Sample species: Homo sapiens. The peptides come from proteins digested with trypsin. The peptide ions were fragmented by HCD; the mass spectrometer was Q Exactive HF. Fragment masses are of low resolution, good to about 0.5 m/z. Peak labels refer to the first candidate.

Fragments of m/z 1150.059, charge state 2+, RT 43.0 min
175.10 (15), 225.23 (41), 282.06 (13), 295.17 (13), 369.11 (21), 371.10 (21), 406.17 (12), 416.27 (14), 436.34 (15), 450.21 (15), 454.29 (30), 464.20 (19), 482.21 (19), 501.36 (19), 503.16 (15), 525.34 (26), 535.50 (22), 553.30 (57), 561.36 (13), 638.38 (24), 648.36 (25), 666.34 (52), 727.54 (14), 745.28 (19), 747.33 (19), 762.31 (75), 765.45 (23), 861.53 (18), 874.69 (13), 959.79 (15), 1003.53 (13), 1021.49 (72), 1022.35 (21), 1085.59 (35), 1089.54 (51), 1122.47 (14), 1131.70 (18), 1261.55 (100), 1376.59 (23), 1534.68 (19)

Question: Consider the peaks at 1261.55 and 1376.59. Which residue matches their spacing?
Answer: The residue mass of aspartate (D) is 115.03, which matches the gap of 115.04.

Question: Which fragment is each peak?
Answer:
175.10	y1
450.21	y4
762.31	y7
1089.54	y10
1261.55	y12
1376.59	y13
1534.68	y15
225.23	b2
282.06	b3
369.11	b4
482.21	b5
553.30	b6
666.34	b7
765.45	b8
745.28	y7-17
464.20	b5-18
648.36	b7-18
747.33	b8-18
454.29	a5
525.34	a6
638.38	a7
861.53	y8 or b18(2+)

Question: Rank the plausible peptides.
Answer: HSGSLALVSADGDEVVPSQSTSR, 0.99

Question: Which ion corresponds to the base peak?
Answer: That's y12 at m/z 1261.55, in other words the last 12 residues (GDEVVPSQSTSR), charge 1+.

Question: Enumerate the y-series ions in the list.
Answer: y1, y4, y7, y10, y12, y13 and y15.

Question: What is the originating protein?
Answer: Low-density lipoprotein receptor-related protein 12 (LRP12, Q9Y561), residues 614 to 636.